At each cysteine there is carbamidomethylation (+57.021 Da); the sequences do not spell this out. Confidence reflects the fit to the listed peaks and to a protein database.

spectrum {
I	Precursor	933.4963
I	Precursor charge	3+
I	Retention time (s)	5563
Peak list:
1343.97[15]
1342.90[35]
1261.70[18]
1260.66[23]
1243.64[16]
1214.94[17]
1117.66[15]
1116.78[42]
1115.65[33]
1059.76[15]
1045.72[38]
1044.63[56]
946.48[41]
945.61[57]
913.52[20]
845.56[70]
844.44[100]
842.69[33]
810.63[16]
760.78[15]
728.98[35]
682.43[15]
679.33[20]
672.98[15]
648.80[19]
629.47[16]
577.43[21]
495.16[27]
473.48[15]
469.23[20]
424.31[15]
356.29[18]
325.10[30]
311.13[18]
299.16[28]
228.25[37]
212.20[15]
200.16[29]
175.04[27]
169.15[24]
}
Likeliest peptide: NIAGLADQYLSNPVQVAVTPVATTAER (0.99)
Elemental formula: C122H200N34O41
Mass error: +2.2 ppm
Matched intensity: 71%
Cleavages seen: 16 of 26
Fragment matches:
175.04	y1
200.16	a2
228.25	b2
299.16	b3
325.10	y6^2+
356.29	b4
469.23	b5
473.48	y9^2+
577.43	y5
679.33	b13^2+
728.98	b14^2+
842.69	b16^2+
844.44	y8
845.56	y8 13C
945.61	y9
1044.63	y10
1045.72	y10 13C
1059.76	b10
1115.65	y11
1214.94	y12
1243.64	b12-NH3
1260.66	b12
1261.70	b12 13C
1342.90	y26^2+ or y13

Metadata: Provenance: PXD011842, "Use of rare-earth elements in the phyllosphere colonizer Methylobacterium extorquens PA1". The sample was taken from Methylorubrum extorquens PA1. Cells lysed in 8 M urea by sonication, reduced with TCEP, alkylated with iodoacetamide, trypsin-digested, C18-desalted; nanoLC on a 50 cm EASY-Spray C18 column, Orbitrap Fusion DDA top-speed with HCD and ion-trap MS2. Conditions of this sample: strain: PA1; material: bacterial cells. The digest was prepared with trypsin. Peptides were fragmented with HCD and the spectra were recorded on Orbitrap Fusion. MS2 resolution: low (0.5 m/z tolerance).